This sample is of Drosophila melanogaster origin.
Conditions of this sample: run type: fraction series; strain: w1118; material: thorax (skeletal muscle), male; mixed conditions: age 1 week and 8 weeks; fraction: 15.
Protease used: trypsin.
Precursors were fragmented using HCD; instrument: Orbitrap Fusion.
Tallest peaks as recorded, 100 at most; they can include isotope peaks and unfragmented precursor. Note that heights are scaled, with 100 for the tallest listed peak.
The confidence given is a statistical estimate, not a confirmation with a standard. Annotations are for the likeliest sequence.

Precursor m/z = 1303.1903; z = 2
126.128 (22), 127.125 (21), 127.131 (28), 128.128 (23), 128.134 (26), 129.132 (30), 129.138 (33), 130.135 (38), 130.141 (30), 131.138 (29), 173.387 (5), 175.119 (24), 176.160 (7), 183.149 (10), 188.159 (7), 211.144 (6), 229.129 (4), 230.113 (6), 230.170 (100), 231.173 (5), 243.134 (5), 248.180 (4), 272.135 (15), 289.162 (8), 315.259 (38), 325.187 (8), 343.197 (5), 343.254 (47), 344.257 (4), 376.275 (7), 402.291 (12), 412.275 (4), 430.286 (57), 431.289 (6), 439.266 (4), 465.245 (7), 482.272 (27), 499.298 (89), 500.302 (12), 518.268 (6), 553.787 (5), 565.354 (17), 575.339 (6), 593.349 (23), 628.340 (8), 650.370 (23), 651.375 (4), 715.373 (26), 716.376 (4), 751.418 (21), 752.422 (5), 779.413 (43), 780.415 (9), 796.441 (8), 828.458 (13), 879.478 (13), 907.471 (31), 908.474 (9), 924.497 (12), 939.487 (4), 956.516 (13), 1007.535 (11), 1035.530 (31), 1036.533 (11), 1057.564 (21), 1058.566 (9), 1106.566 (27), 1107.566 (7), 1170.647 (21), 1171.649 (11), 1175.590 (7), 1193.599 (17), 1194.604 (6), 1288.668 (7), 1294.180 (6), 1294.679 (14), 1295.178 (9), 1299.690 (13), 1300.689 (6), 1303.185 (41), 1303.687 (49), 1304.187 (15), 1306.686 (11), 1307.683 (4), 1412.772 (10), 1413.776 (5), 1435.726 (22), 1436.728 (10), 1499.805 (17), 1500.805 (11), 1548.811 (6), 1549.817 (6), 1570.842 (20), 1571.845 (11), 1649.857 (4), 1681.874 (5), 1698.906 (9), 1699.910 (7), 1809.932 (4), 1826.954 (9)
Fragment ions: 175.119 is y1 | 289.162 is y2 | 499.298 is y4 | 628.340 is y5 | 715.373 is y6 | 828.458 is y7 | 956.516 is y8 | 1057.564 is y9 | 1170.647 is y10 | 1299.690 is y11 | 1412.772 is y12 | 1499.805 is y13 | 1570.842 is y14 | 1698.906 is y15 | 1826.954 is y16 | 343.254 is b1 | 430.286 is b2 | 593.349 is b3 | 650.370 is b4 | 779.413 is b5 | 907.471 is b6 | 1035.530 is b7 | 1106.566 is b8 | 1193.599 is b9 | 1306.686 is b10 | 1435.726 is b11 | 1548.811 is b12 | 1649.857 is b13 | 272.135 is y2-NH3 | 482.272 is y4-NH3 | 939.487 is y8-NH3 | 1681.874 is y15-NH3 | 1809.932 is y16-NH3 | 412.275 is b2-H2O | 575.339 is b3-H2O | 1175.590 is b9-H2O | 1288.668 is b10-H2O | 315.259 is a1 | 402.291 is a2 | 565.354 is a3 | 751.418 is a5 | 879.478 is a6 | 1007.535 is a7 | 1294.180 is prec-H2O++ | 1294.679 is prec-NH3++ | 1303.185 is prec++ | 183.149 is int. PI-CO | 211.144 is int. PI | 230.113 is int. TQ | 243.134 is int. LE | 325.187 is int. PIN | 343.197 is int. ITQ | 230.170 is whole tag | 126.128 is tag reporter | 127.125 is tag reporter | 127.131 is tag reporter | 128.128 is tag reporter | 128.134 is tag reporter | 129.132 is tag reporter | 129.138 is tag reporter | 130.135 is tag reporter | 130.141 is tag reporter | 131.138 is tag reporter | 231.173 is whole tag 13C | 344.257 is b1 13C | 431.289 is b2 13C | 500.302 is y4 13C | 651.375 is b4 13C | 716.376 is y6 13C | 752.422 is a5 13C | 780.415 is b5 13C | 908.474 is b6 13C | 1036.533 is b7 13C | 1058.566 is y9 13C | 1107.566 is b8 13C | 1171.649 is y10 13C | 1194.604 is b9 13C | 1295.178 is prec-NH3++ 13C | 1300.689 is y11 13C | 1303.687 is prec++ 13C | 1304.187 is prec++ 13C2 | 1307.683 is b10 13C | 1413.776 is y12 13C | 1436.728 is b11 13C | 1500.805 is y13 13C | 1549.817 is b12 13C | 1571.845 is y14 13C | 1699.910 is y15 13C
Call: [TMT6plex]-LSYGEQQASLEITQISEPINR
Confidence: 99%
Alternatives: none in contention
Mods: a TMT 6/10/11-plex tag on the N-terminus
Calculated mass: 2604.3598 Da
Backbone bonds with an ion: 19 of 20
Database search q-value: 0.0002
Measured neutral mass: 2604.366 Da
Order not shown by the fragments: P18-I19